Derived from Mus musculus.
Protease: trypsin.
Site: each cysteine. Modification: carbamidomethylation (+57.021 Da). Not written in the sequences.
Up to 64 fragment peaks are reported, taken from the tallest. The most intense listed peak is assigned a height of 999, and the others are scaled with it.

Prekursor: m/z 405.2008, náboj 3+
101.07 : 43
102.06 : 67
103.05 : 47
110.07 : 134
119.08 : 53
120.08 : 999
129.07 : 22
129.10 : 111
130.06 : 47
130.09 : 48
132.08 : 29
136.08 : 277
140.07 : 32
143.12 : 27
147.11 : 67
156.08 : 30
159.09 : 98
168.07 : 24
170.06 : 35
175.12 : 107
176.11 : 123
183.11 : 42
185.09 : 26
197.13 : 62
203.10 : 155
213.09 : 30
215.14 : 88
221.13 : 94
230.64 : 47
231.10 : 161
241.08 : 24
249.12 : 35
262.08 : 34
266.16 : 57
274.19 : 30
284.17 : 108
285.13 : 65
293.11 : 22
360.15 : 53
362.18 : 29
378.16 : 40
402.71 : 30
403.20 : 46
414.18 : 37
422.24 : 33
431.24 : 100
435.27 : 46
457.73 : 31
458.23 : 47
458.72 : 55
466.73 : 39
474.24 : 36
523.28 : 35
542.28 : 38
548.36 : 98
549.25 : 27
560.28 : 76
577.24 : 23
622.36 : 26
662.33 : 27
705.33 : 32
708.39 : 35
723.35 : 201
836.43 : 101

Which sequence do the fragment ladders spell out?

A precursor at m/z 405.2008 with charge 3+ means a neutral mass of 1212.581 Da.

The y series goes from the C-terminus, and its starting value is water plus a proton (19.018):
y1 147.11: +128.09 = K
y2 284.17: +137.06 = H
y3 431.24: +147.07 = F
y4 560.28: +129.04 = E
y5 723.35: +163.07 = Y
y6 836.43: +113.08 = L/I
Last y -> MH+ (whole peptide): 377.16 = a stretch that the mass alone does not identify

b series (read from the N-terminus; start 1.007, a proton):
b2 249.12: +248.11 = a gap that may be F + T (this step gives no order)
b3 378.16: +129.04 = E

What the steps support is [gap 248.11]ELYEFHK; they leave the rest open. Any L could be I.

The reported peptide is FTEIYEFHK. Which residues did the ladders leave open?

Gap 248.11 -> FT (248.116)
Calculated mass 1212.582 Da; observed 1212.581 Da.

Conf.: 99%
Matched peaks:
* 120.08 = F immonium
* 136.08 = Y immonium
* 723.35 = y5
* 231.10 = internal TE
* 203.10 = internal TE-CO
* 110.07 = H immonium
* 129.10 = y1-H2O
* 284.17 = y2
* 836.43 = y6
* 431.24 = y3
* 221.13 = a2
* 560.28 = y4
* 102.06 = E immonium
* 147.11 = y1
* 285.13 = internal FH
* 266.16 = y2-H2O
* 360.15 = b3-H2O
* 130.09 = y1-NH3
* 378.16 = b3
* 542.28 = y4-H2O
* 414.18 = internal EFH
* 474.24 = y7-H2O^2
* 249.12 = b2
* 705.33 = y5-H2O
* 213.09 = internal TE-H2O
* 362.18 = y5^2
* 577.24 = internal YEFH
* 293.11 = internal YE